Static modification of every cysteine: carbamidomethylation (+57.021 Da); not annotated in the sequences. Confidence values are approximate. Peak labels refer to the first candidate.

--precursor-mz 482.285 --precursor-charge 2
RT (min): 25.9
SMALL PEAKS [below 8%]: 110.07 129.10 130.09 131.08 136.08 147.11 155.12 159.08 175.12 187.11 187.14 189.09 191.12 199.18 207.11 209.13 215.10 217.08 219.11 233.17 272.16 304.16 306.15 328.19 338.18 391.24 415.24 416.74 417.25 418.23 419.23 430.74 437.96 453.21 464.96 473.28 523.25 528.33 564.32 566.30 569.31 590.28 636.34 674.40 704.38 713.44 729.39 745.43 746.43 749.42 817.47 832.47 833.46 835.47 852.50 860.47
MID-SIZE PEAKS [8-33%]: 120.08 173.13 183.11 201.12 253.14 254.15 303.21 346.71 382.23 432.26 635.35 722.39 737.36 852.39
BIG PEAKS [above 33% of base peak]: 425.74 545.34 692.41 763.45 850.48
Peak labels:
120.08 immonium F
129.10 y1-H2O
130.09 y1-NH3
131.08 int SA-CO
147.11 y1
159.08 int SA
173.13 a2
183.11 b2-H2O
191.12 int AF-CO
201.12 b2
219.11 int AF
254.15 b3-H2O
272.16 b3
303.21 y2
306.15 int SAF
346.71 y5(2+)
382.23 y6(2+)
391.24 a4
415.24 y3-NH3
416.74 y7-H2O(2+)
419.23 b4
425.74 y7(2+)
432.26 y3
473.28 parent-H2O(2+)
545.34 y4
674.40 y5-H2O
692.41 y5
746.43 y6-NH3
763.45 y6
832.47 y7-H2O
850.48 y7
ID: ISAFIERK (0.99)
Modifications: none
Molecular formula: C44H74N12O12
Source protein: MAP3K12-binding inhibitory protein 1 (MBIP, Q9NS73)

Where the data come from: Sample: Homo sapiens. Protease: trypsin. Method used for fragmentation: HCD.